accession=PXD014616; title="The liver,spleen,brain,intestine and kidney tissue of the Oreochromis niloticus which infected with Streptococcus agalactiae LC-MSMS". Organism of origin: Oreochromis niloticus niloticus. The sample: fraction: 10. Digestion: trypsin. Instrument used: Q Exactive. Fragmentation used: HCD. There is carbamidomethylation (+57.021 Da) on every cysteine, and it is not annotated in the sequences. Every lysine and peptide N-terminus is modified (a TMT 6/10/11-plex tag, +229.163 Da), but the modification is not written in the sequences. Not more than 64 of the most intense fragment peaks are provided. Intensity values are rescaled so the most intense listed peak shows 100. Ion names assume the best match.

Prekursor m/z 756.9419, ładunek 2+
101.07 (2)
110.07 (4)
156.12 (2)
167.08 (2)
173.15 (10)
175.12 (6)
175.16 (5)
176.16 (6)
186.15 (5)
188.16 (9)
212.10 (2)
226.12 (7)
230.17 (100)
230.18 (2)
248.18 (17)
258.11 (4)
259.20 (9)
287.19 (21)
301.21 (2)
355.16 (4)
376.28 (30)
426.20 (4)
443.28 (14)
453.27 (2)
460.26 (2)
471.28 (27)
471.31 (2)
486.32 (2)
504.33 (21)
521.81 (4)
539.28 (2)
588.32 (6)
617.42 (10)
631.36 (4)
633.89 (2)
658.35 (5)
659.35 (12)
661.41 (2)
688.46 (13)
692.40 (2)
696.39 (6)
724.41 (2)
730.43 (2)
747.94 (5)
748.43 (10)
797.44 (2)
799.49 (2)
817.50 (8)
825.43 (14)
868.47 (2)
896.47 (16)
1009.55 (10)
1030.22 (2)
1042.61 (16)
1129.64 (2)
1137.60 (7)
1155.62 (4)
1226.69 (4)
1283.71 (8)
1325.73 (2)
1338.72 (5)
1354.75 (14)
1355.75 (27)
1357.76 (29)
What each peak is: imm. Q (101.07) | PQ internal (226.12) | intact tag (230.17) | QE internal (258.11) | a1 (259.20) | b1 (287.19) | PQE internal (355.16) | y1 (376.28) | PQEA internal (426.20) | a3 (443.28) | b3-H2O (453.27) | b3 (471.28) | y2-H2O (486.32) | y2 (504.33) | y7++ (521.81) | PQEAI internal (539.28) | y3 (617.42) | y4 (688.46) | b5 (696.39) | prec-H2O++ (747.94) | prec-NH3++ (748.43) | a6 (797.44) | y5-H2O (799.49) | y5 (817.50) | b6 (825.43) | a7 (868.47) | b7 (896.47) | b8 (1009.55) | y7 (1042.61) | y8 (1129.64) | b9 (1137.60) | y9 (1226.69)
Matches:
#1 GPSPQEAIQK, 99%
Elemental formula: C61[13C]8H115N15[15N]2O20; Calculated mass: 1511.8713 Da; Precursor mass error: -1.4 ppm; Share of listed intensity explained: 65%; Protein: Charged multivesicular body protein 4Bb (chmp4b, I3J0N1); Order not shown by the fragments: P4-Q5